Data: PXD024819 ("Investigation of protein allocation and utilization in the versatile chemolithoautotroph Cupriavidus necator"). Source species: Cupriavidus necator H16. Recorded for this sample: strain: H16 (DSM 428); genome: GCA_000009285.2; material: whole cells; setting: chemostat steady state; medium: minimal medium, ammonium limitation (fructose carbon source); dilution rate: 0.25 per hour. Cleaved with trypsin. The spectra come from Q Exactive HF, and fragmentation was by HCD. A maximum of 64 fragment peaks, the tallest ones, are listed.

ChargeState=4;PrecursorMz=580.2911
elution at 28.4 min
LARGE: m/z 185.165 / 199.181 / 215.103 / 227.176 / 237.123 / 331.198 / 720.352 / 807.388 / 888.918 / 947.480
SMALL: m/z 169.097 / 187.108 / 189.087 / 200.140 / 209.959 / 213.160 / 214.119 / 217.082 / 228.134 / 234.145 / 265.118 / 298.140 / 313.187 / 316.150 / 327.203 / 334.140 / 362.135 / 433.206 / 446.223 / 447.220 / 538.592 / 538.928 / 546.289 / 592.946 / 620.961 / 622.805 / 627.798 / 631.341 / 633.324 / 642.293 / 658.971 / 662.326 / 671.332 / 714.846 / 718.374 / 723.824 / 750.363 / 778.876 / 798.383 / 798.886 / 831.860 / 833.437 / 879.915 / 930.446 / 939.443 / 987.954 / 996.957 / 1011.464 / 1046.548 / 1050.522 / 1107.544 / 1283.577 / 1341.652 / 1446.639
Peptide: IIVDTYGGASPHGGGAFSGKDPSK, high, 99%
Theoretical neutral mass: 2317.1339 Da
Explained intensity: 74%
Bond coverage: 17 of 23
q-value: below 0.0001
Source protein: S-adenosylmethionine synthase (metK, Q0KF39)
Protein positions: 249-272
Protein's organism: Cupriavidus necator
Neutral mass: 2317.135 Da
Marked peaks: int. IV-CO at 185.17 | int. DT-CO at 189.09 | a2 at 199.18 | int. IV at 213.16 | y4-NH3^2 at 215.10 | int. DT at 217.08 | b2 at 227.18 | y2 at 234.15 | int. TY-CO at 237.12 | int. TY at 265.12 | int. VDT-H2O at 298.14 | y3-H2O at 313.19 | int. VDT at 316.15 | y3 at 331.20 | y4 at 446.22 | y18^3 at 538.59 | y18^3 13C at 538.93 | y19^3 at 592.95 | y13^2 at 622.81 | y6 at 631.34 | y14-H2O^2 at 662.33 | y14^2 at 671.33 | y15^2 at 714.85 | y7 at 718.37 | y16^2 at 750.36 | y17^2 at 778.88 | y18-H2O^2 at 798.38 | y18-H2O^2 13C at 798.89 | y18^2 at 807.39 | y19-H2O^2 at 879.92 | y19^2 at 888.92 | y20-H2O^2 at 930.45 | y20^2 at 939.44 | y21-H2O^2 at 987.95 | y21^2 at 996.96 | y11 at 1050.52 | y12 at 1107.54 | y14 at 1341.65